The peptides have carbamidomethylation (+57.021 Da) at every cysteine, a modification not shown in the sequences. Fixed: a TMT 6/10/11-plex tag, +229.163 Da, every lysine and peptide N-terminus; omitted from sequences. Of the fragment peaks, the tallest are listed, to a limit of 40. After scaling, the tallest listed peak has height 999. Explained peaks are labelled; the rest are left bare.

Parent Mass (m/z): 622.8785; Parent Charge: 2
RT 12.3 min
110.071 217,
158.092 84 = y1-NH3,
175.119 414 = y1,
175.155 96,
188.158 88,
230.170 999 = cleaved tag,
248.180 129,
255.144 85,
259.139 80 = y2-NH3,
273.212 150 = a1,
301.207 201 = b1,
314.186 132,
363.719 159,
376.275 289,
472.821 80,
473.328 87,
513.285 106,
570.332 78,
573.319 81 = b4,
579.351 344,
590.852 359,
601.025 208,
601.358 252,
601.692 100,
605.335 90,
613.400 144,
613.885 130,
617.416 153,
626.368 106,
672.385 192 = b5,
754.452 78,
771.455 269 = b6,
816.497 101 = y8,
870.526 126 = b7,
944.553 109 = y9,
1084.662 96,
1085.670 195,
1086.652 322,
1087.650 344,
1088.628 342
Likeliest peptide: AQSGVVVVTR
Match confidence: confident, 99%
Competing matches: none close
Formula: C51[13C]4H98N15[15N]O16
Theoretical neutral mass: 1243.7451 Da
Backbone bonds with an ion: 7 of 9
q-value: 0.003
From protein: Large ribosomal subunit protein uL10 (rplJ, A0A222ERX4)
Location: 18-27
Taxon: Qipengyuania flava
Termini: one end was not made by the enzyme
Residues whose order the peaks leave open: S3-G4, V8-T9

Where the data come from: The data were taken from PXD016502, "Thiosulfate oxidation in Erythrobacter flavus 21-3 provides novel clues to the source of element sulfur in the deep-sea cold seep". The sample comes from Qipengyuania flava. Conditions of this sample: strain: 21-3; genome: CP032228; material: cells; genotype: wild type; medium: 2216E marine broth in artificial seawater. The protein sample was treated with trypsin for digestion. Fragment spectra were generated by HCD and measured on Q Exactive Plus.